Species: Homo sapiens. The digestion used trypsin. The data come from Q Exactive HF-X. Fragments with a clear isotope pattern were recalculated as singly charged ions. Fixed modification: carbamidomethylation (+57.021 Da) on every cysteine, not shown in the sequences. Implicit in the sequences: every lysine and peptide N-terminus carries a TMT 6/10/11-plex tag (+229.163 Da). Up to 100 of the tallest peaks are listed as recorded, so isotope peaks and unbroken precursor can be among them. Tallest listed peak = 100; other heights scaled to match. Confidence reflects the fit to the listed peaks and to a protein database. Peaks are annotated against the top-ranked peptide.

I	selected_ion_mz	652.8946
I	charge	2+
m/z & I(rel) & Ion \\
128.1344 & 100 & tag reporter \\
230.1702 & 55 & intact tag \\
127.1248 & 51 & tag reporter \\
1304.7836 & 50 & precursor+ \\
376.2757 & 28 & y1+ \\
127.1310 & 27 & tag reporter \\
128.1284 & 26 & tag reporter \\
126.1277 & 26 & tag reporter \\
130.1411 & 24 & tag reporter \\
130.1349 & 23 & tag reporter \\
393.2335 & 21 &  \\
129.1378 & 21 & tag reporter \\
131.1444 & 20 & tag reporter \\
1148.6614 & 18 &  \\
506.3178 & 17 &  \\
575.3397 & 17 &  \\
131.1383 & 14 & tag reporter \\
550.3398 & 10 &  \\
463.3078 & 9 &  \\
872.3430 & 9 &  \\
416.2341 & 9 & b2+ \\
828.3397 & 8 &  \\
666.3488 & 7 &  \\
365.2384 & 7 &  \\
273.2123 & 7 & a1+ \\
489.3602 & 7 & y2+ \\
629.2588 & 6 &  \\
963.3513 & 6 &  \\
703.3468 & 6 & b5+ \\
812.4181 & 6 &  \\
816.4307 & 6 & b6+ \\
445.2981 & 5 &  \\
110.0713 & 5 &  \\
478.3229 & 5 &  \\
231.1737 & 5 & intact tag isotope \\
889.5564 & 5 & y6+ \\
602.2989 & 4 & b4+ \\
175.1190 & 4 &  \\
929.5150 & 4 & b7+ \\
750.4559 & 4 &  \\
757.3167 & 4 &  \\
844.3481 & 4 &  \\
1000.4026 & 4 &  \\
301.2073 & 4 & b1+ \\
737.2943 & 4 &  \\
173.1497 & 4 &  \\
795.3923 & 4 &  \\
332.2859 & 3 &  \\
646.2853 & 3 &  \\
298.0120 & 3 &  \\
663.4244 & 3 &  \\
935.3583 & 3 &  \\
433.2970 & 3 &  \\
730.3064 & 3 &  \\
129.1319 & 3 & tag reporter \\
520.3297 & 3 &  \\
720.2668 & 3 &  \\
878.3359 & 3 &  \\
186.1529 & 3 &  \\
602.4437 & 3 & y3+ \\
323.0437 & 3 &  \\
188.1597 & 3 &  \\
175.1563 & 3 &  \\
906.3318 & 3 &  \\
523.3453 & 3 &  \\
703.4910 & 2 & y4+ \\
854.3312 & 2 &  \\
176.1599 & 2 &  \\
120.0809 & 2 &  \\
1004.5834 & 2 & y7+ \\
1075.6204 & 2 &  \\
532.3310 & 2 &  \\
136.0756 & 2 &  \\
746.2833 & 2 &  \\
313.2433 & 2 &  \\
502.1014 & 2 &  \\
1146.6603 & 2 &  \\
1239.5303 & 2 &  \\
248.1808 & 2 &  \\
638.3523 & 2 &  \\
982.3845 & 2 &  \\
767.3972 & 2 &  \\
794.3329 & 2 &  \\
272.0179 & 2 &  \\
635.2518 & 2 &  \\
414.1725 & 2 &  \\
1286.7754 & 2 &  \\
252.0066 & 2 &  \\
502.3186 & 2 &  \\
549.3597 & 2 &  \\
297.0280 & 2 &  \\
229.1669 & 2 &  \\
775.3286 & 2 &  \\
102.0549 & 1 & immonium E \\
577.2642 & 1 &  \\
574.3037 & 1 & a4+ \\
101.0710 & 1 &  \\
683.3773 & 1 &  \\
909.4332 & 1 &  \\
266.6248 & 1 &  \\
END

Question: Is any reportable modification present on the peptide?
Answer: No, nothing to report.

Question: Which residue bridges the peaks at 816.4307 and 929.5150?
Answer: A residue mass of 113.0841, that of leucine or isoleucine (L/I), matches the observed gap of 113.0843.

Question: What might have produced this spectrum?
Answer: ADGETILK [almost certain]

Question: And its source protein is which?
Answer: Spermine synthase (SMS, P52788), residues 17 to 24.

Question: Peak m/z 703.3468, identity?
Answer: m/z 703.3468 represents b5+, namely the first 5 residues (ADGET), charge 1+.